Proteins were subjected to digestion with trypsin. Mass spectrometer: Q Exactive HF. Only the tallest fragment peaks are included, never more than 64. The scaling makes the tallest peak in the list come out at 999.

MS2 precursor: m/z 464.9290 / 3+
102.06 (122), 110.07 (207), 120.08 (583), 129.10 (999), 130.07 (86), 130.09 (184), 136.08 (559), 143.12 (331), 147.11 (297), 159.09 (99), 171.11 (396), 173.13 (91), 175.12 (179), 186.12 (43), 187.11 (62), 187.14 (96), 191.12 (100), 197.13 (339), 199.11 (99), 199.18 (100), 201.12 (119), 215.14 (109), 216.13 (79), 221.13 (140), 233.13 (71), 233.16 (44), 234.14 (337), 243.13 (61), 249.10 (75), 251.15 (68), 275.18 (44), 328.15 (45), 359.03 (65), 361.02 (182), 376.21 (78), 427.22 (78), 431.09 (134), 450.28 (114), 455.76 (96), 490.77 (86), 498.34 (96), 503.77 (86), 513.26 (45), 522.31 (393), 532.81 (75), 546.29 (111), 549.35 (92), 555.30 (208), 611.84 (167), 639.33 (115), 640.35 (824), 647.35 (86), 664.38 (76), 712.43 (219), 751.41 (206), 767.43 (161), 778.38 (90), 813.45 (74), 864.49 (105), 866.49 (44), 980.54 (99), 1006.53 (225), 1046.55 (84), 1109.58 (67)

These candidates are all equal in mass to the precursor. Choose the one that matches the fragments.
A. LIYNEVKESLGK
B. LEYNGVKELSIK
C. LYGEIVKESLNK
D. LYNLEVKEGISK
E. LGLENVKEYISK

It is E, LGLENVKEYISK. Matched b and y ions per candidate: 2 for A, 4 for B, 2 for C, 4 for D and 13 for E.

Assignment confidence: 99%
Marked peaks: 147.11 [y1] | 234.14 [y2] | 639.33 [y5] | 767.43 [y6] | 866.49 [y7] | 980.54 [y8] | 490.77 [y8++] | 1109.58 [y9] | 555.30 [y9++] | 611.84 [y10++] | 640.35 [y11++] | 171.11 [b2] | 1046.55 [b9] | 129.10 [y1-H2O] | 130.09 [y1-NH3] | 216.13 [y2-H2O] | 546.29 [y9-H2O++] | 143.12 [a2] | 102.06 [immonium E] | 136.08 [immonium Y]
Further peaks fit a co-eluting peptide: TPETVISDVFRK (3+, m/z 464.59): 199.11 [b2] | 328.15 [b3] | 450.28 [y3] | 549.35 [y4] | 664.38 [y5] | 751.41 [y6] | 864.49 [y7]